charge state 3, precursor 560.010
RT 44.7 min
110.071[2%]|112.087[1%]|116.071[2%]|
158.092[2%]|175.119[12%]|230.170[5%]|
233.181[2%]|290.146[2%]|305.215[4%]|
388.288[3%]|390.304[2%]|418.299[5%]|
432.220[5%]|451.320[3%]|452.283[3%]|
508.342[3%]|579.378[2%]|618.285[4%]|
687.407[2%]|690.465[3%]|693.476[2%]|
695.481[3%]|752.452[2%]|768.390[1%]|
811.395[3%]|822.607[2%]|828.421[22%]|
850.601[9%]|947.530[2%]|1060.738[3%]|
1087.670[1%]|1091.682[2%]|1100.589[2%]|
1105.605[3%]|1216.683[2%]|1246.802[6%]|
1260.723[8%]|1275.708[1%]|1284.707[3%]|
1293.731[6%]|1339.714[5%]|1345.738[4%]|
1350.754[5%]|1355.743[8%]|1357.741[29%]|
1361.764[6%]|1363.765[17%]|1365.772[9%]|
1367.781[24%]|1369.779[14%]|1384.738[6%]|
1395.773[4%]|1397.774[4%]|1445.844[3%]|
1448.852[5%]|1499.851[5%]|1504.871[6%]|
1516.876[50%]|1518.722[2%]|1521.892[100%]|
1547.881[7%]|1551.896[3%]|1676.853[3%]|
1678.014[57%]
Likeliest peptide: (tmtpro)-LK(tmtpro)PLGEQER
Match probability: 0.99
Calculated mass: 1677.0070 Da
Bond coverage: 5 of 8
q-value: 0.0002
Source protein: Thimet oligopeptidase (Thop1, P24155)
Taxon: Rattus norvegicus
Peaks accounted for: 1678.01: precursor, 828.42: y(7), 175.12: y(1), 850.60: b(2), 1260.72: y(8), 1246.80: b(6), 418.30: b(1), 432.22: y(3), 305.22: cleaved tag, 618.29: y(5), 811.40: y(7)-NH3, 1060.74: b(4), 158.09: y(1)-NH3, 822.61: a(2), 752.45: b(8)++, 390.30: a(1), 112.09: R-NH3 immonium

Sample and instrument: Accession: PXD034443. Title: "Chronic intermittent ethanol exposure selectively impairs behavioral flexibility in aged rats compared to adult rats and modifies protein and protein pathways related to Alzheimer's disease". The sample analysed here came from Rattus norvegicus. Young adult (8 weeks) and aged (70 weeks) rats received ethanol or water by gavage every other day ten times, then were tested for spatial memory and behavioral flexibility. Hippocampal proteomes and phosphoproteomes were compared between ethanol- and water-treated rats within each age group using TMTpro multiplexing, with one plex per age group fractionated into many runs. Sample conditions: material: hippocampus; time: young adult (8 weeks old at start); tmt mix: ethanol gavage and water gavage rats; fraction: 11. Cleaved with trypsin. Mass spectrometer: Q Exactive HF.